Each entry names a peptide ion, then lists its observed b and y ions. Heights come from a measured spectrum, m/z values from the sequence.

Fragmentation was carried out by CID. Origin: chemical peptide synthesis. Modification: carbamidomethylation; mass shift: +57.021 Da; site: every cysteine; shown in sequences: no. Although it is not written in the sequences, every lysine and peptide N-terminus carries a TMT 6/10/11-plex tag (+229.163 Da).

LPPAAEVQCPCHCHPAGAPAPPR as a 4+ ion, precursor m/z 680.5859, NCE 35
269.161 50 y_5 2+
343.254 100 b_1
369.224 50 y_3
417.235 130 y_9 2+
440.307 30 b_2
485.764 10 y_10 2+
508.903 100 y_14 3+
537.314 390 y_5
562.247 100 y_15 3+
565.780 60 y_11 2+
604.933 50 y_16 3+
608.352 310 y_6
629.627 150 b_14 3+
634.309 130 y_12 2+
637.956 210 y_17 3+
661.978 210 b_15 3+
665.373 320 y_7
685.657 20 b_16 3+
704.664 120 b_17 3+
714.325 40 y_13 2+
728.328 240 y_20 3+
736.410 70 y_8
760.694 40 b_19 3+
762.851 999 y_14 2+
784.373 50 b_20 3+
793.030 90 y_22 3+
795.392 50 b_12 2+
808.477 390 b_6
816.724 10 b_21 3+
833.463 220 y_9
842.866 380 y_15 2+
849.075 20 b_22 3+
875.407 60 b_13 2+
906.896 70 y_16 2+
907.545 210 b_7
943.937 420 b_14 2+
956.430 90 y_17 2+
970.522 30 y_10
1020.951 40 y_18 2+
1035.604 70 b_8
1056.492 10 b_17 2+
1092.011 20 b_18 2+
1130.552 30 y_11
1195.634 30 b_9

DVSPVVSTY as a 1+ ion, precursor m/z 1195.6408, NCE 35
345.197 70 b_1
444.266 160 b_2
531.298 380 b_3
628.350 40 b_4
665.350 60 y_6
727.419 649 b_5
752.383 30 y_7
826.487 999 b_6
851.451 20 y_8
913.519 390 b_7
1014.567 639 b_8

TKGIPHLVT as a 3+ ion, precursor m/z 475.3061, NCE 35
219.134 19 y_2
429.794 240 b_4 2+
546.850 999 b_6 2+
566.330 19 y_5
603.392 148 b_7 2+
652.926 37 b_8 2+

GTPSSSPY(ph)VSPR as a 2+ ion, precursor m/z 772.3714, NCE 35
272.172 270 y_2
287.192 150 b_1
359.204 290 y_3
388.239 779 b_2
458.272 80 y_4
485.292 70 b_3
486.713 20 y_8 2+
572.324 220 b_4
578.755 40 y_10 2+
659.356 230 b_5
701.302 200 y_5
746.388 999 b_6
798.355 599 y_6
843.441 20 b_7
885.387 290 y_7
972.419 170 y_8
1059.451 210 y_9
1086.471 50 b_8
1156.503 839 y_10
1185.539 240 b_9
1257.551 50 y_11
1272.571 90 b_10
1369.624 100 b_11